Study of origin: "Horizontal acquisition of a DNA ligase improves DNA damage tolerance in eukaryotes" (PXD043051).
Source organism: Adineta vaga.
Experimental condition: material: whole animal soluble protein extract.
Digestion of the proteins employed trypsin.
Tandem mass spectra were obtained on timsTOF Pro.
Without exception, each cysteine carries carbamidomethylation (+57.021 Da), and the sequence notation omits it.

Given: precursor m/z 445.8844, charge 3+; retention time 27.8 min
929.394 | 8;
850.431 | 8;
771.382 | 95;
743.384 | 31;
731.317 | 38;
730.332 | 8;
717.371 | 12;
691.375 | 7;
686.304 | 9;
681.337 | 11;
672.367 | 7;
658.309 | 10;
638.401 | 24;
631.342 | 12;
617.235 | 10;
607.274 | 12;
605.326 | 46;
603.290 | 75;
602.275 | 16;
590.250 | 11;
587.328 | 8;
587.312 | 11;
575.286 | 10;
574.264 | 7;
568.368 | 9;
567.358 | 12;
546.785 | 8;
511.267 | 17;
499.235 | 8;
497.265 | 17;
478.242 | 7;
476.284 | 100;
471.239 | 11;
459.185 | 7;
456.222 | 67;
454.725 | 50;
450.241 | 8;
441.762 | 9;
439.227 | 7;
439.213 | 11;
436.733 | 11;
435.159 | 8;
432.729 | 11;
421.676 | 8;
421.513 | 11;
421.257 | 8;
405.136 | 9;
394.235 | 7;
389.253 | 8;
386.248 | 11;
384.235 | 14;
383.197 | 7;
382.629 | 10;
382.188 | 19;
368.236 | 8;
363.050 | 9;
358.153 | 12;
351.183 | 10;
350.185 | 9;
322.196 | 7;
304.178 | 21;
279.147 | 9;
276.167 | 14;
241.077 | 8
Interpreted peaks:
276.167  y(2) +SR[Methyl]
389.253  y(3) +L
476.284  y(4) +S
605.326  y(5) +E
382.188  b(3) +MLH
439.213  b(4) +G
602.275  b(5) +Y
731.317  b(6) +E
574.264  b(10)^2+
587.312  y(5)-H2O
421.676  b(7)-H2O^2+
929.394  b(8)-H2O
358.153  internal HGY
471.239  internal LHGY
Match: MLHGYEESLSR[Methyl]
ID confidence: 90%
Modified residues: methylation on R11
Chemical formula: C57H90N16O19S
Theoretical neutral mass: 1334.6289 Da
Observed mass: 1334.631 Da